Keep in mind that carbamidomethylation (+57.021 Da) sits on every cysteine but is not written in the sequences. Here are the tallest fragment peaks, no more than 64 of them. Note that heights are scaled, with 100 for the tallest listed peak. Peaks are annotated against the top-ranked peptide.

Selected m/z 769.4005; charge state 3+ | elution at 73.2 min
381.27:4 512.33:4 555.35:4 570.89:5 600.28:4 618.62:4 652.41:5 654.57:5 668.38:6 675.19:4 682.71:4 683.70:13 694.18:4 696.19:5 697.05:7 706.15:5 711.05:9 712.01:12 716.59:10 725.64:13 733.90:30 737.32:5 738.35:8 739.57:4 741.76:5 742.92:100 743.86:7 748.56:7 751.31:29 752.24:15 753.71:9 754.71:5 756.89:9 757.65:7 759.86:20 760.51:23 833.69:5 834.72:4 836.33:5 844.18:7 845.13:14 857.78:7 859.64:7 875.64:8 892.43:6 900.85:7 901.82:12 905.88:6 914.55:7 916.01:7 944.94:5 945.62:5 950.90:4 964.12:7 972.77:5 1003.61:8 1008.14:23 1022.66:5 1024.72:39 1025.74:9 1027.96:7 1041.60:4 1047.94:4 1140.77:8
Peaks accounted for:
760.51,y7
875.64,y8
1003.61,y9
555.35,b5
668.38,b6
1041.60,b10
1140.77,b11
716.59,b13++
What it could be:
1. NPTQNISGTQVYQDPAIVQPK(+8.01), 90%
Molecular formula: C94[13C]6H160N26[15N]2O34; Monoisotopic mass: 2305.1794 Da; Mass error: +0.1 ppm; Matched intensity: 11%; Bonds covered: 7 of 20; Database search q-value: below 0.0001; Residues whose order the peaks leave open: N1-N5, S7-Q10, P15-K21

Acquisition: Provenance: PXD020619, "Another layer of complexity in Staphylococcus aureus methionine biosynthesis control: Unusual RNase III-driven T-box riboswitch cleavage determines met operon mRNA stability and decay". The sample originates from Staphylococcus aureus subsp. aureus str. Newman. Digest: trypsin. Precursor fragmentation: CID. Fragment tolerance: 0.5 m/z.